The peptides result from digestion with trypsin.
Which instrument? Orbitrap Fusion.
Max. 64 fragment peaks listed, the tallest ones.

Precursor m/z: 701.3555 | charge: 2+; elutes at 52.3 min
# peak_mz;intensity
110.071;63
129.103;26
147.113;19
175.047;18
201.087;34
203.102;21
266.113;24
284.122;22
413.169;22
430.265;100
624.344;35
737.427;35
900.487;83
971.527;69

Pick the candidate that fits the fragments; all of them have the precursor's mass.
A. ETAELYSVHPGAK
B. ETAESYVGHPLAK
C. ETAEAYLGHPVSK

Answer: C
Matched b and y ions per candidate: 2 for A, 2 for B and 6 for C.

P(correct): 0.99
Assigned peaks: 430.27 y4+ | 900.49 y8+ | 971.53 y9+ | 110.07 H immonium | 737.43 y7+ | 624.34 y6+ | 201.09 internal-AE | 129.10 y1-H2O+ | 413.17 b4-H2O+ | 284.12 b3-H2O+ | 203.10 a2+ | 147.11 y1+